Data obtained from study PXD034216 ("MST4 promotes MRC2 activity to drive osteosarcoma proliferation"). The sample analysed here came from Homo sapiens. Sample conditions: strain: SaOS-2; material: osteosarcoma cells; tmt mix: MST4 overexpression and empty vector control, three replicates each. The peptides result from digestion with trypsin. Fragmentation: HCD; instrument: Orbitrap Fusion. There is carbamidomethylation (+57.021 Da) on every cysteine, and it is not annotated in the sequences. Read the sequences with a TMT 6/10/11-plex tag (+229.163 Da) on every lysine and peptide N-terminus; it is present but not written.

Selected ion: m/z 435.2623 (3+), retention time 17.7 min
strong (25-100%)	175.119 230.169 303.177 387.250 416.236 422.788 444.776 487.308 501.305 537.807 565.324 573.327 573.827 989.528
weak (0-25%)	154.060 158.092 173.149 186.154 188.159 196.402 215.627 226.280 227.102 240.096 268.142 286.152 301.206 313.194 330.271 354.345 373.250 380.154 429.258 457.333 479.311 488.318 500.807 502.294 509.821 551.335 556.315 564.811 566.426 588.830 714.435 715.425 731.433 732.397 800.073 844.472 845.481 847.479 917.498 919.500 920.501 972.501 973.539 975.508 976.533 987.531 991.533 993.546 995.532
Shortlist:
1) ADKVEQR, 0.95
Molecular formula: C50[13C]8H100N14[15N]2O17
Calculated mass: 1302.7661 Da
Precursor mass error: -0.8 ppm
Bonds covered: 5 of 6
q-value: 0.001
From protein: T-complex protein 1 subunit eta (CCT7, Q99832)
Species: Homo sapiens
Observed mass: 1302.765 Da
Assignments: 175.119 y1 | 303.177 y2 | 444.776 y5^2 | 502.294 y6^2 | 301.206 b1 | 416.236 b2 | 387.250 b3^2 | 501.305 b5^2 | 158.092 y1-NH3 | 286.152 y2-NH3 | 429.258 parent-H2O^3 | 457.333 internal-KV | 714.435 internal-KVEQ | 230.169 tag ion